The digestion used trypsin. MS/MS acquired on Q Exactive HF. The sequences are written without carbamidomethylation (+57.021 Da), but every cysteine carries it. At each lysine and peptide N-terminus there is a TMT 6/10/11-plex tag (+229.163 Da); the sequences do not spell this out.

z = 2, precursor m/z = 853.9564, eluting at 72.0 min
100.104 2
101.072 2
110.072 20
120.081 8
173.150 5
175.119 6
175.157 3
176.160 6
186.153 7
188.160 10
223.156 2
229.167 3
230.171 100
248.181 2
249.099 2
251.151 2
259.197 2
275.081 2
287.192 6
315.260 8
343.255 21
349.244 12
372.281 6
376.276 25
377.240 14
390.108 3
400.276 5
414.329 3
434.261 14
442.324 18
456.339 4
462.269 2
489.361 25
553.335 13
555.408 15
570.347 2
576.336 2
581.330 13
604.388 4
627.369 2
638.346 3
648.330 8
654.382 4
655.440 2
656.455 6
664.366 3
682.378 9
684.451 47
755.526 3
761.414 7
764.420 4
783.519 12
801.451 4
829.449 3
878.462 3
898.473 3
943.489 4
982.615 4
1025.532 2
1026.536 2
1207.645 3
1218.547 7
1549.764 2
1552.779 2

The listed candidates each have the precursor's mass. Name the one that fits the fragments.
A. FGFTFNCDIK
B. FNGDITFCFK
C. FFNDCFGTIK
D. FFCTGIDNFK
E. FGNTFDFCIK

A

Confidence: high
Fragment matches:
376.28 → y1
489.36 → y2
604.39 → y3
764.42 → y4
878.46 → y5
1025.53 → y6
377.24 → b1
434.26 → b2
581.33 → b3
682.38 → b4
829.45 → b5
943.49 → b6
1218.55 → b8
664.37 → b4-H2O
349.24 → a1
553.34 → a3
654.38 → a4
801.45 → a5
390.11 → internal NCD
120.08 → imm(F)
230.17 → whole tag